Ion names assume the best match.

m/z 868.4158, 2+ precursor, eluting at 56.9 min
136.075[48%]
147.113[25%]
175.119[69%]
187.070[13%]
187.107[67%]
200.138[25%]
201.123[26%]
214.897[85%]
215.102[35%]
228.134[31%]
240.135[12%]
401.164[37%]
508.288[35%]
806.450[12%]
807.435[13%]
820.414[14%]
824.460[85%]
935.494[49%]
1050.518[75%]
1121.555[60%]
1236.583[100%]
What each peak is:
* 175.12 = y1
* 508.29 = y4
* 807.44 = y7
* 935.49 = y9
* 1050.52 = y10
* 1121.56 = y11
* 1236.58 = y12
* 215.10 = b2
* 401.16 = b4
* 187.11 = a2
* 187.07 = int EG
* 228.13 = int AVG
* 136.08 = immonium Y
Proposed sequence: DVEGVN[Deamidated]AN[Deamidated]GAEAVGLYR
ID confidence: very strong, 98%
PTMs: deamidation on N6 and deamidation on N8; Theoretical neutral mass: 1734.8061 Da; Explained intensity: 69%; Cleavages seen: 9 of 16; Observed mass: 1734.817 Da; Residues whose order the peaks leave open: D1-V2, E3-G4, G9-A10, E11-V13, G14-Y16

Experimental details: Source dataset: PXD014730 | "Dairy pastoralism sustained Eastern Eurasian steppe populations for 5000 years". Ancient dental calculus from individuals at archaeological sites in the Eastern Eurasian steppe was analysed by shotgun proteomics to detect dietary milk proteins. The aim was to date the onset of ruminant and horse dairying across about 5000 years. Proteins were subjected to digestion with trypsin. Instrument: Q Exactive.